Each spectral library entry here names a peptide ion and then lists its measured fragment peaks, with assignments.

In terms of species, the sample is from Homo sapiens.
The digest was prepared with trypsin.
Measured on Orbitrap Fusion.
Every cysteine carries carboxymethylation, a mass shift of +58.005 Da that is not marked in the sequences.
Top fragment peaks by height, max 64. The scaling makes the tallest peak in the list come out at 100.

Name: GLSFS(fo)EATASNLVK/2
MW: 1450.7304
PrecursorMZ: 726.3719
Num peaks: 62
110.072 6
112.195 4
120.081 41 Imm-F
129.102 17 y(1)-H2O+
129.112 5
130.066 5
130.086 5 y(1)-NH3+
136.076 25
143.118 53 a(2)+
147.113 20 y(1)+
150.058 5
171.113 38 b(2)+
171.128 7
173.448 7
173.469 100
173.530 8
175.119 17
207.113 45 int SF-CO
219.149 19
233.096 7
235.109 18 int SF
240.135 20 b(3)-H2O+
243.135 12
246.182 15 y(2)+
247.145 8
258.145 30 b(3)+
278.113 6
282.145 9
298.105 6
359.206 15
411.190 25
473.311 7 y(4)+
524.269 12 y(10)++
549.306 24
560.343 29 y(5)+
595.303 8
631.377 32 y(6)+
648.375 11
658.308 13
668.312 8
673.310 11
717.869 13 parent-NH3++
724.383 7
732.430 63 y(7)+
784.361 10
788.332 11
803.468 43 y(8)+
859.380 31
861.497 12
862.485 9
874.435 7
929.379 7
930.414 44
932.508 31 y(9)+
971.525 8
1029.533 24 y(10)-H2O+
1030.514 12 y(10)-NH3+
1043.505 13
1047.538 75 y(10)+
1194.622 12 y(11)+
1195.597 19
1281.634 26 y(12)+
Conf.: highly likely, 90%